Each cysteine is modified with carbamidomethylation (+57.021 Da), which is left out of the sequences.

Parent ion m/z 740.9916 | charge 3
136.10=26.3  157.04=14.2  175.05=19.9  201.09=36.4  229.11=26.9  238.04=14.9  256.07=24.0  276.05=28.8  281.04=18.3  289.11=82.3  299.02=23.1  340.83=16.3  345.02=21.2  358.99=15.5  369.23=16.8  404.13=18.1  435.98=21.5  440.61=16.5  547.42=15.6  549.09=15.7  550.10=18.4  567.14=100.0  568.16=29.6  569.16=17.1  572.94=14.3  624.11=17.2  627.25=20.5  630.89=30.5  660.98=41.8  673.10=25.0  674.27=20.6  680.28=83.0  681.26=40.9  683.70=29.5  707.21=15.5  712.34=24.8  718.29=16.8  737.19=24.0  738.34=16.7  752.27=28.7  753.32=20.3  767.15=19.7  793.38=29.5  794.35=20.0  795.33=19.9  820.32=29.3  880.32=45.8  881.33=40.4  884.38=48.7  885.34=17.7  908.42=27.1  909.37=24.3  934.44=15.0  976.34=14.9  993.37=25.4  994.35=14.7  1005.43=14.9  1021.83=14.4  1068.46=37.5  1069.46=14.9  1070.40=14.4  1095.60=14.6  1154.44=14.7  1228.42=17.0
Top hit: IDEEHQQICCDLIYDNR
Match probability: 99%
Other candidates: n/a
Modifications: only the fixed ones
Elemental formula: C91H141N27O34S2
Calculated monoisotopic mass: 2219.9576 Da
Bond coverage: 13 of 16
From protein: Methionine synthase (Tery_2492, Q111X5)
Residues: 608-624
Taxon: Trichodesmium erythraeum
Measured neutral mass: 2219.953 Da
Marked peaks:
* 175.05 = y1
* 289.11 = y2
* 404.13 = y3
* 567.14 = y4
* 680.28 = y5
* 340.83 = y5++
* 793.38 = y6
* 908.42 = y7
* 1068.46 = y8
* 1228.42 = y9
* 229.11 = b2
* 624.11 = b5
* 752.27 = b6
* 880.32 = b7
* 440.61 = b7++
* 993.37 = b8
* 157.04 = y1-H2O
* 201.09 = a2
* 136.10 = immonium Y
* 568.16 = y4 M+1
* 681.26 = y5 M+1
* 994.35 = b8 M+1
* 1069.46 = y8 M+1

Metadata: Species sampled: Trichodesmium erythraeum IMS101. Sample conditions: strain: IMS101. Cleavage enzyme: trypsin. The spectra were recorded on Orbitrap Fusion. MS2 resolution: low (0.5 m/z tolerance).